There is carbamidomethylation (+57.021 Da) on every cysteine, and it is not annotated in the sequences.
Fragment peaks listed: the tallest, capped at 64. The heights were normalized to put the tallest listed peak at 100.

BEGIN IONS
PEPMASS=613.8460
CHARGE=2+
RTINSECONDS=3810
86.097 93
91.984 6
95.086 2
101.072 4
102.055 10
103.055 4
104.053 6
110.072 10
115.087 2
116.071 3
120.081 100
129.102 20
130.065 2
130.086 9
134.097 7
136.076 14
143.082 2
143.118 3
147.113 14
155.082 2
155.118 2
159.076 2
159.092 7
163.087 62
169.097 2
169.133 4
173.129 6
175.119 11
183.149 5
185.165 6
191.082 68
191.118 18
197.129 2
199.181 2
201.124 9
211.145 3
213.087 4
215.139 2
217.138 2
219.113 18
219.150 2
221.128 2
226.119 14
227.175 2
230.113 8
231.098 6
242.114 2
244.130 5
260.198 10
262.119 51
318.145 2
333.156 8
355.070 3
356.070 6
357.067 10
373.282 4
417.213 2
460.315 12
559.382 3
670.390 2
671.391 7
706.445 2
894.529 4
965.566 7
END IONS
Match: [Carbamyl]-FAASTFVSILK
Assignment confidence: 0.90
Chemical formula: C58H91N13O16
Intensity explained: 69%
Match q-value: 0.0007
Peaks accounted for: 147.113 y1 | 260.198 y2 | 373.282 y3 | 460.315 y4 | 559.382 y5 | 706.445 y6 | 894.529 y8 | 965.566 y9 | 191.082 b1 | 262.119 b2 | 333.156 b3 | 129.102 y1-H2O | 130.086 y1-NH3 | 163.087 a1 | 115.087 int AA-CO | 143.082 int AA | 159.076 int AS | 173.129 int SI-CO | 199.181 int IL-CO | 201.124 int SI | 227.175 int IL | 230.113 int AAS | 86.097 imm(L/I) | 120.081 imm(F)

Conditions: Digest: trypsin. Instrument: Q Exactive (fragmentation by HCD).